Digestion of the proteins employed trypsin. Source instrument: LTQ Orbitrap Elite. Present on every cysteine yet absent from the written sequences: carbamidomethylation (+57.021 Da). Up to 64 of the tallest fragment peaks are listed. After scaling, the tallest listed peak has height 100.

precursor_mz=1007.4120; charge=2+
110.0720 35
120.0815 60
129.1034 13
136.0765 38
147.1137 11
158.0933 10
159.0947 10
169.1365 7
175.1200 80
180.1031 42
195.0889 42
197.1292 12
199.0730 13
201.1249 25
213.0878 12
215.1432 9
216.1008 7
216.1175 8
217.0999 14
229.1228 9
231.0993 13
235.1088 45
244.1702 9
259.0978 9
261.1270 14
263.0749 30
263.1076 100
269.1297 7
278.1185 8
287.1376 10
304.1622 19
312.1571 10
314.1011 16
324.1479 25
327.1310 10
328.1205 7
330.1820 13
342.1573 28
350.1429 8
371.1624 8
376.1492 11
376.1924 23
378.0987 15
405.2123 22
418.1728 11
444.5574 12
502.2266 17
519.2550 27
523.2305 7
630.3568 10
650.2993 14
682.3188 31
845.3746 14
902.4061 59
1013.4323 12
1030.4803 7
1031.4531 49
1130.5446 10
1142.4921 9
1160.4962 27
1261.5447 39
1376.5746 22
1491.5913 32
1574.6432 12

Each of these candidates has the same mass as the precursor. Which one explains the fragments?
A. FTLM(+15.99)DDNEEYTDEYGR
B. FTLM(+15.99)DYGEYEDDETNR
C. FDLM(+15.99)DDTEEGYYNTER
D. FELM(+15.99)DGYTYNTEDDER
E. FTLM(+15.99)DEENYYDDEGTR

C
Per candidate, the matched b and y ions number 1 for A, 2 for B, 15 for C, 2 for D and 1 for E.

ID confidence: 0.99
Annotation: 263.1076 [b2+] | 175.1200 [y1+] | 120.0815 [immonium F] | 902.4061 [y7+] | 1031.4531 [y8+] | 235.1088 [a2+] | 1261.5447 [y10+] | 136.0765 [immonium Y] | 1491.5913 [y12+] | 682.3188 [y5+] | 1160.4962 [y9+] | 519.2550 [y4+] | 376.1924 [b3+] | 405.2123 [y3+] | 1376.5746 [y11+] | 304.1622 [y2+] | 502.2266 [y4-NH3+] | 378.0987 [int M(+15.99)DD] | 845.3746 [y6+] | 261.1270 [int LM(+15.99)] | 231.0993 [int TE] | 1574.6432 [y13-CH4SO+] | 213.0878 [int TE-H2O] | 1013.4323 [y8-H2O+] | 287.1376 [y2-NH3+] | 158.0933 [y1-NH3+] | 1142.4921 [y9-H2O+] | 216.1008 [int NT] | 523.2305 [b4+]